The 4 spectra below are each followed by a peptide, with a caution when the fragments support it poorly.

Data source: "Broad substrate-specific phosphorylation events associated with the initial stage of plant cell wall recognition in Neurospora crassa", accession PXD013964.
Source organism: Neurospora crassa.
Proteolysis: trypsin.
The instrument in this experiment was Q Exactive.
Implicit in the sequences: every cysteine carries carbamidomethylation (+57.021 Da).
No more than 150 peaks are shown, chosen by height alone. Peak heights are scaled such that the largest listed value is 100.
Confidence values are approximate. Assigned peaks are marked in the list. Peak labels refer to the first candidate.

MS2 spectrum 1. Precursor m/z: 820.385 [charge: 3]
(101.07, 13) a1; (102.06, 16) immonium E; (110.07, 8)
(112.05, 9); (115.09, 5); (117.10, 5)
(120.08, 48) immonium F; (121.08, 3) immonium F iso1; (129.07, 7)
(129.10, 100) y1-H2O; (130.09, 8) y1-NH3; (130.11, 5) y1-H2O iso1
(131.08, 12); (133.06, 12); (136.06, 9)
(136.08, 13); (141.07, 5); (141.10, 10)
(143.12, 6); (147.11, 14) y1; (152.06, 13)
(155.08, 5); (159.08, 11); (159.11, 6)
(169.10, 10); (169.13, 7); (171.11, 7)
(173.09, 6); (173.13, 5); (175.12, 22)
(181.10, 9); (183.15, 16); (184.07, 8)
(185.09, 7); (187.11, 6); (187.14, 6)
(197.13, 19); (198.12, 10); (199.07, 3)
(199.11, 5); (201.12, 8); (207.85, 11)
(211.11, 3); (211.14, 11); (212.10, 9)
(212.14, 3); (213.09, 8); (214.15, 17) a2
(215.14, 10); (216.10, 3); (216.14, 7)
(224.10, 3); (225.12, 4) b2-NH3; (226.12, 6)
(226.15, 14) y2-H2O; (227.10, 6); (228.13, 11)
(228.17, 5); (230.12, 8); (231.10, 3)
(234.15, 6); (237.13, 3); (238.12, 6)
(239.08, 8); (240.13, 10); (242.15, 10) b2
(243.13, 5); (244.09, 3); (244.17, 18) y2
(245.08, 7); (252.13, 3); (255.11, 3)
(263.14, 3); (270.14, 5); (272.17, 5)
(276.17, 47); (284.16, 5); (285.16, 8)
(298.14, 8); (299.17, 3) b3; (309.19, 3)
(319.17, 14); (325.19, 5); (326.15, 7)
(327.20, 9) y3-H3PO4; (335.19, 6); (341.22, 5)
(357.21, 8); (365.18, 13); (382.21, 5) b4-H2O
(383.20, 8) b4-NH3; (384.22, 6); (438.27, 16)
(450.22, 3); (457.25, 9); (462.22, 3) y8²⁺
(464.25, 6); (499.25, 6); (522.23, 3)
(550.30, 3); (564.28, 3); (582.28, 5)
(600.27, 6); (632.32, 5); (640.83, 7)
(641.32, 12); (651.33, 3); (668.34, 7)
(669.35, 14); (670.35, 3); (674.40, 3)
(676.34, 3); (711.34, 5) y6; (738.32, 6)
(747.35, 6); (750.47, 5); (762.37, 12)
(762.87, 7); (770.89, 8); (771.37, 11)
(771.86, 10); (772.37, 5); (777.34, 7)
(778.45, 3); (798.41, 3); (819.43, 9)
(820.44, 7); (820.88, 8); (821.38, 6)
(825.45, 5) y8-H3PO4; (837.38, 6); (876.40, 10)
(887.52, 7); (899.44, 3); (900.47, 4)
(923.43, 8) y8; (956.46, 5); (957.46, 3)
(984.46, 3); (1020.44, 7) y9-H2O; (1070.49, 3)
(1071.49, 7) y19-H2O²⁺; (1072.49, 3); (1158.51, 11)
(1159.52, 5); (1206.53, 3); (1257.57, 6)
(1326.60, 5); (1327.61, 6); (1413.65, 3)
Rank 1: QLGTVSTLQTEFDDPDSAKT[+79.9663]PK as its M+1 isotope [80%] or QLGTVSTLQTEFDDPDS[+79.9663]AKTPK as its M+1 isotope [10%]
Localization is not certain.

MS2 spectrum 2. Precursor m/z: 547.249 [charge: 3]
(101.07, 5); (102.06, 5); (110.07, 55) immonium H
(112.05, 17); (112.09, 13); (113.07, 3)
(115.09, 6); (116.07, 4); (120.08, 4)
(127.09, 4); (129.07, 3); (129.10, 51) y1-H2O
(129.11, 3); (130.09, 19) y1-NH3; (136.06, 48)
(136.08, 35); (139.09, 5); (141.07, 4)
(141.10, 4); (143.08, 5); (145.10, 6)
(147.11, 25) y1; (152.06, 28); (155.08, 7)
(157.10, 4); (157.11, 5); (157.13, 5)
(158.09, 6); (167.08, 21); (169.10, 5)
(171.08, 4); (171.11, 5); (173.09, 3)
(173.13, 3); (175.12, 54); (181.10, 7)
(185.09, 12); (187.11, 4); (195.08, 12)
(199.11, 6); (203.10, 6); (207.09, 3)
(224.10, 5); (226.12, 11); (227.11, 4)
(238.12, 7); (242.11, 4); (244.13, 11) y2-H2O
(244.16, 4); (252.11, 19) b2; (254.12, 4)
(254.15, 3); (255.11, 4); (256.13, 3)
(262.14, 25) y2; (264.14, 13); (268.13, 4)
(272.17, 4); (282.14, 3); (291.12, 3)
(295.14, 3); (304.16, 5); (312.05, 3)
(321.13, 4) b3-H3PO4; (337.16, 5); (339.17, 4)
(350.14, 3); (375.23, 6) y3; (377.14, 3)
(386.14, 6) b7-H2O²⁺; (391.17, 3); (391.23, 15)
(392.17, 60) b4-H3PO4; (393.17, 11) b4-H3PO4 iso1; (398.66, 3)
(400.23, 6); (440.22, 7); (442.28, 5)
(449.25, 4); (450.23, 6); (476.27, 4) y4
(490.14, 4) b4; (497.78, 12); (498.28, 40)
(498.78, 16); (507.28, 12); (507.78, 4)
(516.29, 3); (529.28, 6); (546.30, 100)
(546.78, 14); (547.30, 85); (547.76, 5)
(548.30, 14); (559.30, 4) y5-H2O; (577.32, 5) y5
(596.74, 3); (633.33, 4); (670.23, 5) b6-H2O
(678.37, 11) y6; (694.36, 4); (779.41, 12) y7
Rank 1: HNS[+79.9663]APTTATTTTLDK as its M+1 isotope [90%] or HNSAPT[+79.9663]TATTTTLDK as its M+1 isotope [5%]
Localization is not certain.

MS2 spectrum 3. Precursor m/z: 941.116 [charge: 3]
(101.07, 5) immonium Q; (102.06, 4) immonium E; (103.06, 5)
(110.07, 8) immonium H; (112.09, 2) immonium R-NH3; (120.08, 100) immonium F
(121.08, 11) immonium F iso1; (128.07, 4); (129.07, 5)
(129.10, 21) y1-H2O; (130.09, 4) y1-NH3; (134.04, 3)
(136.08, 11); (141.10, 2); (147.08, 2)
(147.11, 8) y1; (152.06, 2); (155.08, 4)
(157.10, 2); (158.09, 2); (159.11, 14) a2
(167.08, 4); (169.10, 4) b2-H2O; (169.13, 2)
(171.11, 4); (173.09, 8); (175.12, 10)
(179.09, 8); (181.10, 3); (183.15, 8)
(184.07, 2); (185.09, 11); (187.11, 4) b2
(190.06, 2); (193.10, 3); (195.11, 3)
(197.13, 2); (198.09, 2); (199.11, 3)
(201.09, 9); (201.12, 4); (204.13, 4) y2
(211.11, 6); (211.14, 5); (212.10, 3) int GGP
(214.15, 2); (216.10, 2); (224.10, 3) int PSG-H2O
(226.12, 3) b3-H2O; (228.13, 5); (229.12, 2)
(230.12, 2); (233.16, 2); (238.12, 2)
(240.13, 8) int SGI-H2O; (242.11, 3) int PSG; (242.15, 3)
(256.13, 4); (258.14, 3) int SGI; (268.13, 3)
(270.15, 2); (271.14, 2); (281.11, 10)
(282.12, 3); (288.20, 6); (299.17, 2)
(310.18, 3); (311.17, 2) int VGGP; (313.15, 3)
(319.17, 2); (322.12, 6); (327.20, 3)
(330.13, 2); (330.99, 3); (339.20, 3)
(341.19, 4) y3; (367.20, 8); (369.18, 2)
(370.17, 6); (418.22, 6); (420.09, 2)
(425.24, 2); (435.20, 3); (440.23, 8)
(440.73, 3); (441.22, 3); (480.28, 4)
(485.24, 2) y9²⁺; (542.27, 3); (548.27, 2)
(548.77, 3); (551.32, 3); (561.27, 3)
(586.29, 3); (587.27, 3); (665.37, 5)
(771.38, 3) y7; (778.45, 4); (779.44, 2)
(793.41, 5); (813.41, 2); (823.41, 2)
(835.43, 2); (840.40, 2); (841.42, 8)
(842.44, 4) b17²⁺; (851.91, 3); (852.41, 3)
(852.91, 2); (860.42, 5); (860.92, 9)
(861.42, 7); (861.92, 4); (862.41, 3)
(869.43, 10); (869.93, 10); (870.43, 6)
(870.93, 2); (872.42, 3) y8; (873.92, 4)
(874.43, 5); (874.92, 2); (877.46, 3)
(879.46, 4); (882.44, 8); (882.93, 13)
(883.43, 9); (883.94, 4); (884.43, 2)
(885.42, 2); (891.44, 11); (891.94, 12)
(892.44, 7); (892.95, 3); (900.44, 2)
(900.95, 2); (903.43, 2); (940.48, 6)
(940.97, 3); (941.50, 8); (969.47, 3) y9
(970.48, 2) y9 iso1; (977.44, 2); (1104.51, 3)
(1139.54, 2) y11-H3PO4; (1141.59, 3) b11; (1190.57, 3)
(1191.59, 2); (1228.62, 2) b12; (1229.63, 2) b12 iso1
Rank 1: SVGGPETRFPISPSGITS[+79.9663]PTSSQQHGK as its M+2 isotope [70%] or SVGGPETRFPISPSGIT[+79.9663]SPTSSQQHGK as its M+2 isotope [10%] or SVGGPETRFPISPS[+79.9663]GITSPTSSQQHGK as its M+2 isotope [5%] or something unlisted [15%]
Localization is not certain.

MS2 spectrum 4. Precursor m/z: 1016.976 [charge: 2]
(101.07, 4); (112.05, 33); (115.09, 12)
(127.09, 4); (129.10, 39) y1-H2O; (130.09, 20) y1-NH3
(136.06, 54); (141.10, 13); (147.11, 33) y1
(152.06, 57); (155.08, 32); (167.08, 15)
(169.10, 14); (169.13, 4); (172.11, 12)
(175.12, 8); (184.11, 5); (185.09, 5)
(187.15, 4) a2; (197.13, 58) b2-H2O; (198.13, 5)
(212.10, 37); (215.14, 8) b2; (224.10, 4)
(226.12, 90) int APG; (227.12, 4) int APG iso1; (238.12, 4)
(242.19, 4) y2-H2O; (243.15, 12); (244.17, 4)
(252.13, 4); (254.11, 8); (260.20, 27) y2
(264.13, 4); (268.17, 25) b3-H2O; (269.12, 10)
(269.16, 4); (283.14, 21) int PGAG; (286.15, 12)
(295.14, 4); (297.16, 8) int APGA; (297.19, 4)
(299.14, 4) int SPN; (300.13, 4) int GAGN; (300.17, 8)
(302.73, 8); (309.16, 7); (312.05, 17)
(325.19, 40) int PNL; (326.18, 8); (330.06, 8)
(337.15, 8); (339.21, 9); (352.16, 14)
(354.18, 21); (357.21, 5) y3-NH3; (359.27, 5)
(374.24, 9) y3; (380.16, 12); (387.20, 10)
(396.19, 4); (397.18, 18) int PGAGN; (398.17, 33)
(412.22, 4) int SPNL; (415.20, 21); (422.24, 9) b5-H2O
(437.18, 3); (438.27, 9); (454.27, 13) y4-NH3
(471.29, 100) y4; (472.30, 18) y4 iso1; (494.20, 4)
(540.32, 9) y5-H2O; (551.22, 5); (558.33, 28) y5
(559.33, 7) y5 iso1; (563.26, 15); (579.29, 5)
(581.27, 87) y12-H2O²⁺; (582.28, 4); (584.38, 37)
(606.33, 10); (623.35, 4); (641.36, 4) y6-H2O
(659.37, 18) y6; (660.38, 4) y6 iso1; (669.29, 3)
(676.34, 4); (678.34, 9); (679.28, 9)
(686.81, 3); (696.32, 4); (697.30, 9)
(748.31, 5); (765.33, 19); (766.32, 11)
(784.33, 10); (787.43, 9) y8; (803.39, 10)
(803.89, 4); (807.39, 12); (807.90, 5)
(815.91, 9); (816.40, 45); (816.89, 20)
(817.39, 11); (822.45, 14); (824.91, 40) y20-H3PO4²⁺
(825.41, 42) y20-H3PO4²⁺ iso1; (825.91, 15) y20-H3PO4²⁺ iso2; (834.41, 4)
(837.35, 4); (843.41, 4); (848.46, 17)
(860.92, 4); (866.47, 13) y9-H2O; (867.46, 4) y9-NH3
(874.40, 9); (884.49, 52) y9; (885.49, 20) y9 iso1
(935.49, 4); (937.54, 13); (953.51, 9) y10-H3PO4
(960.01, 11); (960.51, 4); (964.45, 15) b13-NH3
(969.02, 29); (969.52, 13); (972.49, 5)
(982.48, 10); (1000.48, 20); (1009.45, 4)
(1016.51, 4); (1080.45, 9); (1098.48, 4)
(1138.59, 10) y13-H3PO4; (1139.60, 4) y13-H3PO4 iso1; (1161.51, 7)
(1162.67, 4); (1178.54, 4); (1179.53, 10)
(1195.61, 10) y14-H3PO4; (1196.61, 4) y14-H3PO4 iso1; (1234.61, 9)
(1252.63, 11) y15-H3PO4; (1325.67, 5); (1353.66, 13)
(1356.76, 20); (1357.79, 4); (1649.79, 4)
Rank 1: LTAPGAGNGGGGAS[+79.9663]PGATSPNLK as its M+1 isotope [80%] or LTAPGAGN[+0.9840]GGGGAS[+79.9663]PGATSPNLK [15%]
The extra dalton could be deamidation or an isotope peak.